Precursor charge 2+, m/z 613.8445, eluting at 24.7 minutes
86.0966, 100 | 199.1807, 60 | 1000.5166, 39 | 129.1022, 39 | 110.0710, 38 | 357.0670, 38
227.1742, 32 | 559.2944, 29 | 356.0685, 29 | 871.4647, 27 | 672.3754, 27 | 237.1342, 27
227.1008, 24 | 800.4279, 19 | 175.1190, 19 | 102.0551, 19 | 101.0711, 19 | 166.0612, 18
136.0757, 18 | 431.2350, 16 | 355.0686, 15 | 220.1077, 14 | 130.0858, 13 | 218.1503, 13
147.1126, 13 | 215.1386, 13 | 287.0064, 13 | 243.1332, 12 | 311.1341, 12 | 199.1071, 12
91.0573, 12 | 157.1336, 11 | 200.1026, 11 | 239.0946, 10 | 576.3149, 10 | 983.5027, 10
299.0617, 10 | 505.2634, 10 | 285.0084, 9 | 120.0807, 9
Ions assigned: 86.10 is imm L/I, 101.07 is imm Q, 102.06 is imm E, 175.12 is y1, 199.18 is a2, 200.10 is int. AQ, 215.14 is int. LE-CO, 227.17 is b2, 243.13 is int. LE, 431.24 is y4, 559.29 is y5, 672.38 is y6, 800.43 is y7, 871.46 is y8, 983.50 is y9-NH3, 1000.52 is y9
Likeliest peptide: LLEAQLQAQGR, firm
Mods: none | Theoretical neutral mass: 1225.6779 Da | Precursor error: -2.8 ppm | Intensity explained: 52% | Bond coverage: 7 of 10 | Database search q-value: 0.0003 | Protein's organism: Canis lupus | Observed mass: 1225.674 Da | Residues the ladder does not order: A8-G10

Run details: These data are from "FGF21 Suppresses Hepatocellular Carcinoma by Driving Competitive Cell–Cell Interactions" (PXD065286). This sample is of Canis lupus familiaris origin. Conditions of this sample: strain: MDCK; material: cells; genotype: FLAG-tagged ASK1 stable expression with tetracycline-inducible Scrib shRNA; extract: biotin switch, anti-FLAG immunoprecipitation of ASK1, trypsin digest. Protease: trypsin. The mass spectrometer was Q Exactive.